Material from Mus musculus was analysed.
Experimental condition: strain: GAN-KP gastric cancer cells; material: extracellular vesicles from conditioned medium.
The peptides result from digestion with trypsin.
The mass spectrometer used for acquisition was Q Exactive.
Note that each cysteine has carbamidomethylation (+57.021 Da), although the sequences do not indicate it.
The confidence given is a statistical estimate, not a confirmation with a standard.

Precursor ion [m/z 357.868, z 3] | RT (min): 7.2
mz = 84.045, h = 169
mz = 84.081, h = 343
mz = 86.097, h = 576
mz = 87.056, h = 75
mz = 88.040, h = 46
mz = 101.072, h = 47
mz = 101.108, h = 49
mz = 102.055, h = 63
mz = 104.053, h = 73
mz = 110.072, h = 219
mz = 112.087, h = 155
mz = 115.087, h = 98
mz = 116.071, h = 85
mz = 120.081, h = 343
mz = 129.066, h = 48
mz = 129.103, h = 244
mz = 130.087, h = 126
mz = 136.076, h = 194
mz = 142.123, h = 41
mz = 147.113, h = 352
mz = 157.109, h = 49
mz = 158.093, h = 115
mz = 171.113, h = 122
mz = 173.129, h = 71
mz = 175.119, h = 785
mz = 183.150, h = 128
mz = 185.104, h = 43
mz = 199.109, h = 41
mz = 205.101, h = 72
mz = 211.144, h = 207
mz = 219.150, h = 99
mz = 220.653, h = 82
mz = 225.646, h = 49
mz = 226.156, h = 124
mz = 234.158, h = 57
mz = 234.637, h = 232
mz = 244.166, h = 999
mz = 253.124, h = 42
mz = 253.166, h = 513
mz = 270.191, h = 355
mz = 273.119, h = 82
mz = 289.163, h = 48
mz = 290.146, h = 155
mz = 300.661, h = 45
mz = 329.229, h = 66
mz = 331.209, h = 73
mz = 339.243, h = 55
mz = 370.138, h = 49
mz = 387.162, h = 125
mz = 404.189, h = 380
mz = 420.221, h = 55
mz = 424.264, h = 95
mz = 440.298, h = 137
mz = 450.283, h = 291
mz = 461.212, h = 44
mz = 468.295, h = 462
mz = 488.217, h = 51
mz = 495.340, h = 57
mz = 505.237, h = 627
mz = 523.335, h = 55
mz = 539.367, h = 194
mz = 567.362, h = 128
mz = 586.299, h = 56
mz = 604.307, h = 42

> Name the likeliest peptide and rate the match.
1. LRPTVTNDR, probability 0.99

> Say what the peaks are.
  86.097 imm. L/I
  87.056 imm. N
  88.040 imm. D
  112.087 imm. R-17
  157.109 y1-18
  158.093 y1-17
  171.113 PT-28 internal
  175.119 y1
  199.109 PT internal
  225.646 b4-18(2+)
  253.124 y4(2+)
  253.166 b2-17
  270.191 b2
  273.119 y2-17
  290.146 y2
  387.162 y3-17
  404.189 y3
  440.298 a4
  450.283 b4-18
  468.295 b4
  505.237 y4
  539.367 a5
  567.362 b5
  586.299 y5-18
  604.307 y5